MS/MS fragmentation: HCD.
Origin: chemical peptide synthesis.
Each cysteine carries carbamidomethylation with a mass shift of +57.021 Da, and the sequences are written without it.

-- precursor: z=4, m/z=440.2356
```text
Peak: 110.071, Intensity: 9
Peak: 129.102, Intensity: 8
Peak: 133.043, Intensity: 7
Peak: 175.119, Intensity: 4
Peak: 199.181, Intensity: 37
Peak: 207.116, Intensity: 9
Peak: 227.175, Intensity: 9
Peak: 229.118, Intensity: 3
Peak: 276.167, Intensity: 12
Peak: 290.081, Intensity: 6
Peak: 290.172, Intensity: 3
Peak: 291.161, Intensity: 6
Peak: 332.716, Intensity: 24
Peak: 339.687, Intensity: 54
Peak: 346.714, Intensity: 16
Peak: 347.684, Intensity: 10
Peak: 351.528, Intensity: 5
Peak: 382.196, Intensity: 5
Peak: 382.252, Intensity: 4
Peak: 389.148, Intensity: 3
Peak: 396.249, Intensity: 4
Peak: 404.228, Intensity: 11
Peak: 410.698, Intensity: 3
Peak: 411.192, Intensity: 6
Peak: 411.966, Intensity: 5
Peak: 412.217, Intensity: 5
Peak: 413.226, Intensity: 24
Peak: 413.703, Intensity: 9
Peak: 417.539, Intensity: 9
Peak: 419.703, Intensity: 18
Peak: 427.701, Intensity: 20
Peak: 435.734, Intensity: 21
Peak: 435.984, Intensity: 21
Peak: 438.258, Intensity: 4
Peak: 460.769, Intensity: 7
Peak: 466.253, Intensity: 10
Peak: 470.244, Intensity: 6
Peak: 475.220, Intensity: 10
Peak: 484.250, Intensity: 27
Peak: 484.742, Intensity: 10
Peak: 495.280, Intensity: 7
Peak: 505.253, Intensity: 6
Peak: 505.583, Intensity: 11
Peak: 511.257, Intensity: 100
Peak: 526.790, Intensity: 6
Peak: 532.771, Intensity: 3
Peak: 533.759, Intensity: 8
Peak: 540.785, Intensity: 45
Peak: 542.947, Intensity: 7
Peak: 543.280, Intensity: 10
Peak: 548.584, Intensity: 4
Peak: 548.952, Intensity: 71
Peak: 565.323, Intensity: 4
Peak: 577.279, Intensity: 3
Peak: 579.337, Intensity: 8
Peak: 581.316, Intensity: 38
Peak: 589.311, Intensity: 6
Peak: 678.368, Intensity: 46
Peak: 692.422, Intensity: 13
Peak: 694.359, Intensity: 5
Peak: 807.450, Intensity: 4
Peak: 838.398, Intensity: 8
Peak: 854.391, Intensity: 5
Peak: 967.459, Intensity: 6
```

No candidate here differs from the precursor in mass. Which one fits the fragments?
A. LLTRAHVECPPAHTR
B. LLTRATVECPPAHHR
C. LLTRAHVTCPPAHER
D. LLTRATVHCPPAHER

Choose A, LLTRAHVECPPAHTR.

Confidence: confident, 99%
Ions assigned:
* 110.07 = immonium H
* 133.04 = immonium C(cam)
* 175.12 = y1
* 199.18 = a2
* 207.12 = y3++
* 227.18 = b2
* 229.12 = VE internal
* 276.17 = y2
* 290.08 = EC internal
* 291.16 = y5++
* 339.69 = y6++
* 346.71 = b6++
* 389.15 = VEC internal
* 396.25 = b7++
* 410.70 = y7-H2O++
* 411.19 = y7-NH3++
* 411.97 = y14++++
* 412.22 = y14++++ isotope
* 413.23 = y3
* 419.70 = y7++
* 435.73 = precursor-H2O++++
* 435.98 = precursor-NH3++++
* 460.77 = b8++
* 466.25 = y4-H2O
* 475.22 = y8-H2O++
* 511.26 = y13+++
* 533.76 = y9++
* 540.79 = b9++
* 548.95 = y14+++
* 581.32 = y5
* 589.31 = b10++
* 678.37 = y6
* 692.42 = b6
* 838.40 = y7